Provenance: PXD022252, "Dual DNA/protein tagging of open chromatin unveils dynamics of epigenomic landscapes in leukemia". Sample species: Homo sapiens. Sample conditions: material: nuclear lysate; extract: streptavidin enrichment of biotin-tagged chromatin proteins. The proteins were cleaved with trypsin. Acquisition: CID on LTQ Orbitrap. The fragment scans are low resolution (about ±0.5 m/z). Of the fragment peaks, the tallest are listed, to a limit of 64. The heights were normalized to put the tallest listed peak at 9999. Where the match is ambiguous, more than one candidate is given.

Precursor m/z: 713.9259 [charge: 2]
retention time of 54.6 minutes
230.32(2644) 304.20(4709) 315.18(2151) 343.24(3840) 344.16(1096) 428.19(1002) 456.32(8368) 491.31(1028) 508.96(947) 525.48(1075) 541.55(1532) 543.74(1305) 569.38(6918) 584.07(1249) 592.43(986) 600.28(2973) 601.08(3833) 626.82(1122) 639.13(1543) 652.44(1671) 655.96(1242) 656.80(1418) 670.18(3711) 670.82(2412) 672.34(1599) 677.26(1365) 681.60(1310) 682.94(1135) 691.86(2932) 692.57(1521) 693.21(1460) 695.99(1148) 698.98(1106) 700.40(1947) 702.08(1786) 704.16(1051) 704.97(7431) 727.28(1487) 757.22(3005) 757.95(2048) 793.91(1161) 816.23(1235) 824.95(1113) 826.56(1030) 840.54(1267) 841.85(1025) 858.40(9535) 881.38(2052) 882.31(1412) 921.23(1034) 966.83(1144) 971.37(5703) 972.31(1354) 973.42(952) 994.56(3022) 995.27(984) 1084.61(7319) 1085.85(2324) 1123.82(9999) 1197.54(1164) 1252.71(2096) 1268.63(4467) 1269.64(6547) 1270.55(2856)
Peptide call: (tmt)-LLLTGPGLEER
Assignment confidence: 99%
Precursor error: -1.5 ppm; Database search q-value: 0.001; From protein: Leucine-rich repeat-containing protein 47 (LRRC47, Q8N1G4); Taxon: Homo sapiens; Specificity: one end was not made by the enzyme; Residues the ladder does not order: P6-G7
Peak annotations:
304.20	y2
700.40	y6
757.22	y7
858.40	y8
971.37	y9
1084.61	y10
343.24	b1
456.32	b2
569.38	b3
670.18	b4
727.28	b5
881.38	b7
994.56	b8
1123.82	b9
1252.71	b10
652.44	b4-H2O
315.18	a1
428.19	a2
541.55	a3
704.97	parent-H2O 2+
882.31	b7 iso1
972.31	y9 iso1